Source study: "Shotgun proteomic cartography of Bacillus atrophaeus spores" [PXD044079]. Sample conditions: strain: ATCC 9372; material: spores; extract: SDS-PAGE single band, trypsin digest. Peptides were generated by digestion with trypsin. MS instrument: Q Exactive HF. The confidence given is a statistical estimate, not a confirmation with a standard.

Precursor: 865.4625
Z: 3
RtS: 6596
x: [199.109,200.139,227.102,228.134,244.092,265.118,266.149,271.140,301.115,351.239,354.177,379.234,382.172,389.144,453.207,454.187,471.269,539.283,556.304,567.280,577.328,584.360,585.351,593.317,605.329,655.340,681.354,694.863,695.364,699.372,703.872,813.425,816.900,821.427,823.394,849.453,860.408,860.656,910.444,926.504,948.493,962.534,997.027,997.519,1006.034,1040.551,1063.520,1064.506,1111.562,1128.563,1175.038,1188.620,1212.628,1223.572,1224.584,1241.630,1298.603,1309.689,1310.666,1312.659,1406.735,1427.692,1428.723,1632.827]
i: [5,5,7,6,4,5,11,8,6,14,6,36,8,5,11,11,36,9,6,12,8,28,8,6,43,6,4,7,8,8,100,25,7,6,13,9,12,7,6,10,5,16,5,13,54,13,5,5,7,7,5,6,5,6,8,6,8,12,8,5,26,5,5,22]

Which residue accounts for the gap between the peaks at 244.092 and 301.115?
Peak-to-peak difference 57.023; matches glycine (G), residue mass 57.021.

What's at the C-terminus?
Residue: arginine (R).

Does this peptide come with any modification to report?
The answer is no.

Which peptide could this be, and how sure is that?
{"ENGVALPPALPEPPTANLNDIPAGAR": 0.90}

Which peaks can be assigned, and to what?
199.109 -> int PT, 200.139 -> int NL-CO, 227.102 -> int PE, 228.134 -> int NL, 244.092 -> b2, 266.149 -> int PPA, 271.140 -> int NGV, 301.115 -> b3, 379.234 -> int ALPP, 382.172 -> b4-H2O, 453.207 -> b5-H2O, 454.187 -> b5-NH3, 471.269 -> y5, 556.304 -> y11 2+, 567.280 -> b6-NH3, 584.360 -> y6, 605.329 -> int PPALPE, 655.340 -> y13 2+, 681.354 -> b7, 694.863 -> y14-H2O 2+, 695.364 -> y14-NH3 2+, 699.372 -> y7, 703.872 -> y14 2+, 813.425 -> y8, 849.453 -> b9, 926.504 -> y9, 948.493 -> y19-H2O 2+, 962.534 -> b10, 997.027 -> y20-H2O 2+, 997.519 -> y20-NH3 2+, 1006.034 -> y20 2+, 1040.551 -> y10, 1188.620 -> b12, 1212.628 -> y12, 1309.689 -> y13, 1406.735 -> y14, 1632.827 -> y16